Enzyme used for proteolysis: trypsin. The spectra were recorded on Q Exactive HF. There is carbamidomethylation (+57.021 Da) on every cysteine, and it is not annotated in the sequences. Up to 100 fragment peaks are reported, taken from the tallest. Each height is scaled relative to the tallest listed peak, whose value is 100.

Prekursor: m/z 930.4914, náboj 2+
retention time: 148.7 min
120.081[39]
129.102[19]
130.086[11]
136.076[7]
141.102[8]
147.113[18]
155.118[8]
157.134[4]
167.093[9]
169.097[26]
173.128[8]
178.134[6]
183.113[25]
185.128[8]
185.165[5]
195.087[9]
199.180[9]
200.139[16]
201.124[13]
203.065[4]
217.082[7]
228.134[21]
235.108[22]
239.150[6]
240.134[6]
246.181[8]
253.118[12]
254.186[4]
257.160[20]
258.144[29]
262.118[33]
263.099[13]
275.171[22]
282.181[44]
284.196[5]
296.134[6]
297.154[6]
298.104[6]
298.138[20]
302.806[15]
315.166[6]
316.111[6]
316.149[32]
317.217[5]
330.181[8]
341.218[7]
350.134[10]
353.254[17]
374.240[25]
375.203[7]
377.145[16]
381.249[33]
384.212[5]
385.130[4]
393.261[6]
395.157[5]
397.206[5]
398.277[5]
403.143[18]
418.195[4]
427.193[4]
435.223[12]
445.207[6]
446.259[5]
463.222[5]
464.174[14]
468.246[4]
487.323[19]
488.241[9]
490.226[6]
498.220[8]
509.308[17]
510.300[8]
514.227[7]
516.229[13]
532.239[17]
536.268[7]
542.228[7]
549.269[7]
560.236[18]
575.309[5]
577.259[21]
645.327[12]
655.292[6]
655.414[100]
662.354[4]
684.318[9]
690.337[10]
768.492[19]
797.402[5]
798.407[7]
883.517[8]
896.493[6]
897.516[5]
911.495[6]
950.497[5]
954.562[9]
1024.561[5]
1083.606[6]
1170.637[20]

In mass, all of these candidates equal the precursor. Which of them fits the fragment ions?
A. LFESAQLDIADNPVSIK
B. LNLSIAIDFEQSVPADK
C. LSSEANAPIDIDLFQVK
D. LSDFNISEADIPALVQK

Selected: D, LSDFNISEADIPALVQK.

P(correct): 99%
Ions assigned:
120.081: immonium F
129.102: y1-H2O
130.086: y1-NH3
147.113: y1
173.128: a2
183.113: b2-H2O
201.124: b2
257.160: y2-H2O
258.144: y2-NH3
275.171: y2
282.181: internal IPA
297.154: internal NIS-H2O
298.104: internal EAD-H2O
298.138: b3-H2O
315.166: internal NIS
316.111: internal EAD
316.149: b3
341.218: internal LVQ
350.134: internal SDF
374.240: y3
375.203: internal FNI
377.145: internal DFN
381.249: internal PALV
397.206: internal ADIP
403.143: internal SEAD
435.223: a4
445.207: b4-H2O
463.222: b4
464.174: internal SDFN
487.323: y4
490.226: internal DFNI
509.308: internal PALVQ
549.269: a5
560.236: b5-NH3
577.259: b5
655.414: y6
768.492: y7
883.517: y8
954.562: y9
1083.606: y10
1170.637: y11
Another precursor seems to contribute: IIGHTFIEIFDEEAVK (2+, m/z 930.99): y2 246.181, b3 284.196, y3 317.217, y4 446.259, b8 911.495